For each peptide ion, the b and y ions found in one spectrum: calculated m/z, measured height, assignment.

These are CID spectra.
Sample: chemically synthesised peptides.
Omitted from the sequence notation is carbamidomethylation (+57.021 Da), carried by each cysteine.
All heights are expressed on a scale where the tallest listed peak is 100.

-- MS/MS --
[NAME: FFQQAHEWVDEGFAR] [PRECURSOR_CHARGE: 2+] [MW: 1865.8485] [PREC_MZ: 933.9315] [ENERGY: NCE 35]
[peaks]
(295.144, 2) (b2)
(393.224, 1) (y3)
(423.203, 5) (b3)
(450.246, 26) (y4)
(551.261, 5) (b4)
(579.289, 85) (y5)
(622.298, 12) (b5)
(623.286, 11) (y10++)
(658.805, 1) (y11++)
(694.315, 39) (y6)
(722.834, 6) (y12++)
(737.823, 2) (b12++)
(759.357, 29) (b6)
(786.863, 6) (y13++)
(793.384, 32) (y7)
(860.397, 22) (y14++)
(888.400, 47) (b7)
(979.463, 84) (y8)
(1074.479, 20) (b8)
(1108.506, 67) (y9)
(1173.548, 25) (b9)
(1245.565, 100) (y10)
(1288.575, 50) (b10)
(1316.602, 46) (y11)
(1417.617, 14) (b11)
(1444.660, 14) (y12)
(1474.639, 2) (b12)
(1572.719, 2) (y13)
(1621.707, 4) (b13)
(1692.744, 4) (b14)

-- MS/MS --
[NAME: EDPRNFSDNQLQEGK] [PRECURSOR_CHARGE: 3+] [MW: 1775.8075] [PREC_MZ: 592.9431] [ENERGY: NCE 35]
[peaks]
(204.134, 10) (y2)
(245.077, 8) (b2)
(287.663, 3) (y5++)
(306.640, 1) (b5++)
(333.177, 23) (y3)
(351.693, 7) (y6++)
(380.175, 5) (b6++)
(408.714, 5) (y7++)
(423.691, 8) (b7++)
(461.235, 37) (y4)
(466.228, 20) (y8++)
(481.204, 13) (b8++)
(498.231, 5) (b4)
(509.744, 28) (y9++)
(538.226, 11) (b9++)
(574.320, 85) (y5)
(583.278, 15) (y10++)
(602.255, 6) (b10++)
(612.274, 2) (b5)
(640.299, 9) (y11++)
(658.797, 6) (b11++)
(702.378, 32) (y6)
(718.350, 4) (y12++)
(722.826, 6) (b12++)
(759.342, 6) (b6)
(766.876, 100) (y13++)
(787.348, 13) (b13++)
(815.858, 5) (b14++)
(816.421, 29) (y7)
(824.390, 3) (y14++)
(846.374, 7) (b7)
(931.448, 28) (y8)
(961.401, 1) (b8)
(1018.480, 11) (y9)
(1075.444, 1) (b9)

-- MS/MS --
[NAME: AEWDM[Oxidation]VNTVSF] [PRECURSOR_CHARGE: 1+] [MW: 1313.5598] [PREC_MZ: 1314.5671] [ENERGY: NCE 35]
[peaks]
(502.193, 1) (b4)
(567.277, 1) (y5)
(649.229, 4) (b5)
(666.346, 3) (y6)
(748.297, 17) (b6)
(813.381, 3) (y7)
(862.340, 15) (b7)
(928.408, 6) (y8)
(963.388, 19) (b8)
(1062.456, 100) (b9)
(1114.487, 10) (y9)
(1149.488, 33) (b10)

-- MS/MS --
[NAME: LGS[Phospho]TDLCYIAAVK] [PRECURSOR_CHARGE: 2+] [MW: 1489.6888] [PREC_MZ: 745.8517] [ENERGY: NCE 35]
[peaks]
(246.181, 12) (y2)
(317.218, 22) (y3)
(338.111, 7) (b3)
(388.255, 61) (y4)
(412.720, 1) (y7++)
(439.159, 3) (b4)
(469.262, 6) (y8++)
(501.340, 28) (y5)
(526.776, 2) (y9++)
(554.186, 22) (b5)
(577.300, 2) (y10++)
(660.799, 3) (y11++)
(664.403, 71) (y6)
(667.270, 11) (b6)
(689.310, 21) (y12++)
(824.433, 100) (y7)
(827.300, 1) (b7)
(937.518, 70) (y8)
(990.364, 2) (b8)
(1052.544, 38) (y9)
(1103.448, 6) (b9)
(1153.592, 18) (y10)
(1174.485, 7) (b10)
(1245.522, 11) (b11)
(1344.591, 12) (b12)

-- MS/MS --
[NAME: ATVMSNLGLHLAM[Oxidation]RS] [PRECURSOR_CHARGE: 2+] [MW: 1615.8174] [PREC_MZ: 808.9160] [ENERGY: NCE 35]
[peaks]
(262.151, 4) (y2)
(272.160, 4) (b3)
(403.201, 4) (b4)
(409.186, 8) (y3)
(422.229, 2) (y7++)
(480.223, 37) (y4)
(490.233, 6) (b5)
(507.282, 4) (y9++)
(512.766, 2) (b10++)
(564.303, 8) (y10++)
(569.308, 8) (b11++)
(593.308, 41) (y5)
(604.276, 10) (b6)
(607.819, 18) (y11++)
(673.339, 47) (y12++)
(678.344, 10) (b13++)
(717.360, 31) (b7)
(722.874, 43) (y13++)
(730.366, 82) (y6)
(756.395, 84) (b14++)
(773.397, 31) (y14++)
(774.381, 10) (b8)
(843.451, 24) (y7)
(887.466, 6) (b9)
(900.472, 100) (y8)
(1013.556, 31) (y9)
(1024.524, 39) (b10)
(1127.599, 22) (y10)
(1137.609, 47) (b11)
(1208.646, 18) (b12)
(1214.631, 35) (y11)
(1345.672, 12) (y12)
(1355.681, 6) (b13)

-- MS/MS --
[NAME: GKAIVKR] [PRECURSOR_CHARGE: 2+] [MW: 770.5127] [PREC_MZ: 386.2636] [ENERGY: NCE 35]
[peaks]
(175.119, 18) (y1)
(186.124, 33) (b2)
(257.161, 8) (b3)
(258.187, 1) (y4++)
(293.705, 20) (y5++)
(299.208, 2) (b6++)
(303.214, 8) (y2)
(357.753, 19) (y6++)
(370.245, 17) (b4)
(402.282, 30) (y3)
(469.313, 7) (b5)
(515.366, 41) (y4)
(586.404, 100) (y5)
(597.408, 8) (b6)

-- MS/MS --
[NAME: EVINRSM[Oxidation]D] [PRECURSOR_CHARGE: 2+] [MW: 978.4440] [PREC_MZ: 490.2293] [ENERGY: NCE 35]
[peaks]
(229.118, 24) (b2)
(281.080, 27) (y2)
(342.202, 6) (b3)
(368.112, 67) (y3)
(376.174, 64) (y6++)
(423.711, 42) (b7++)
(425.708, 6) (y7++)
(524.213, 27) (y4)
(612.346, 12) (b5)
(638.256, 100) (y5)
(699.378, 9) (b6)
(751.340, 58) (y6)

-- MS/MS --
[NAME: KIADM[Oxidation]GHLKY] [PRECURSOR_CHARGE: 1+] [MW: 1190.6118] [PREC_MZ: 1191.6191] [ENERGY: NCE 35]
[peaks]
(560.319, 4) (y4)
(617.341, 4) (y5)
(632.307, 3) (b6)
(764.376, 49) (y6)
(769.366, 17) (b7)
(879.403, 6) (y7)
(882.450, 61) (b8)
(950.440, 10) (y8)
(1010.545, 100) (b9)
(1063.524, 10) (y9)

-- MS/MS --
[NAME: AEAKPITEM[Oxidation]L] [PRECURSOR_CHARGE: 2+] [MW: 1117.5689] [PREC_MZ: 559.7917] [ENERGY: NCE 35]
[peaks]
(201.087, 20) (b2)
(272.124, 10) (b3)
(279.137, 30) (y2)
(400.219, 18) (b4)
(408.180, 10) (y3)
(420.727, 6) (b8++)
(424.233, 3) (y7++)
(459.752, 9) (y8++)
(494.244, 100) (b9++)
(497.272, 2) (b5)
(509.228, 27) (y4)
(524.273, 6) (y9++)
(610.356, 44) (b6)
(711.404, 17) (b7)
(719.364, 55) (y6)
(840.446, 53) (b8)
(847.459, 11) (y7)
(918.496, 42) (y8)
(987.482, 12) (b9)

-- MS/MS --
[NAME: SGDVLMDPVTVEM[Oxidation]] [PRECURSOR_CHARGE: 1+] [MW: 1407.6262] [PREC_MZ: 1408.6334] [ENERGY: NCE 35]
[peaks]
(495.212, 3) (y4)
(603.281, 4) (b6)
(691.333, 38) (y6)
(718.308, 14) (b7)
(806.360, 9) (y7)
(815.360, 2) (b8)
(914.429, 51) (b9)
(1015.477, 22) (b10)
(1050.485, 17) (y9)
(1114.545, 100) (b11)
(1243.588, 52) (b12)

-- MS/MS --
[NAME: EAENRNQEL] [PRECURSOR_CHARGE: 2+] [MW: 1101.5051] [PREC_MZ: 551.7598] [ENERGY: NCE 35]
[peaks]
(201.087, 4) (b2)
(261.145, 10) (y2)
(330.130, 2) (b3)
(357.662, 5) (b6++)
(387.199, 1) (y6++)
(389.203, 5) (y3)
(421.691, 5) (b7++)
(444.173, 2) (b4)
(451.720, 14) (y7++)
(486.212, 100) (b8++)
(487.239, 4) (y8++)
(503.246, 9) (y4)
(600.274, 7) (b5)
(659.347, 5) (y5)
(714.317, 6) (b6)
(773.390, 16) (y6)
(842.375, 23) (b7)
(902.433, 5) (y7)
(971.418, 2) (b8)
(973.470, 2) (y8)